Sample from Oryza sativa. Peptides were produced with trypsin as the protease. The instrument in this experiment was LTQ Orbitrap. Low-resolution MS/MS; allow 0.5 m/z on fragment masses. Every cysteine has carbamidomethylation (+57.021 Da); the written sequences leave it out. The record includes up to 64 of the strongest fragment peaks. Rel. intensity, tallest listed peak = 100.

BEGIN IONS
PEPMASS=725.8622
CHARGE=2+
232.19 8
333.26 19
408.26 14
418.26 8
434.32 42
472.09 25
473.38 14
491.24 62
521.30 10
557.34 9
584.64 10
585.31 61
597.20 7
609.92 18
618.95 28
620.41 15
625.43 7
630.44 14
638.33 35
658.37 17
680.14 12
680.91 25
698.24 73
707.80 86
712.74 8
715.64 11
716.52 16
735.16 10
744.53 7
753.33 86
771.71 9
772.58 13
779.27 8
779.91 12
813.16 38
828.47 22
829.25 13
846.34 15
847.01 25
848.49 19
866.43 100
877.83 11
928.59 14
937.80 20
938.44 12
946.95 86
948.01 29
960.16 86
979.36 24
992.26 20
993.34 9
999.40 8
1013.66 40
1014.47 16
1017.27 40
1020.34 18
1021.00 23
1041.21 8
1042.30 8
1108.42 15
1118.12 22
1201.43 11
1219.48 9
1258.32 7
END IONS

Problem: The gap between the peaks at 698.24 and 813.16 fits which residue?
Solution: Between the peaks lies a gap of 114.92, matching aspartate (D), for which the residue mass is 115.03.

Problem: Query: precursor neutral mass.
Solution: 1449.710 Da, i.e. (m/z − 1.00728) × 2.

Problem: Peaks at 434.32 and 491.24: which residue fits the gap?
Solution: The step is 56.92; glycine (G) has residue mass 57.02 and matches it.

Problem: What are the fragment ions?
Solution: 232.19 y2 +GR | 333.26 y3 +T | 434.32 y4 +T | 491.24 y5 +G | 638.33 y6 +F | 753.33 y7 +D | 866.43 y8 +I | 979.36 y9 +I | 1108.42 y10 +E | 618.95 y11++ +Q | 472.09 b4 | 585.31 b5 +I | 698.24 b6 +I | 813.16 b7 +D | 960.16 b8 +F | 1017.27 b9 +G | 1219.48 b11 +TT | 735.16 y7-H2O | 680.14 b6-H2O | 999.40 b9-H2O | 1201.43 b11-H2O | 1258.32 b12-H2O | 557.34 a5

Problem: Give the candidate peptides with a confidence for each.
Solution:
- DVQEIIDFGTTGR (confidence 99%)

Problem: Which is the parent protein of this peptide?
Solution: alanine--glyoxylate transaminase (OsJ_18908, B9FKR5), residues 242 to 254 (not unique: other genes encoding it, 1).

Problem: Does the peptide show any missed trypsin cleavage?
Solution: No, none.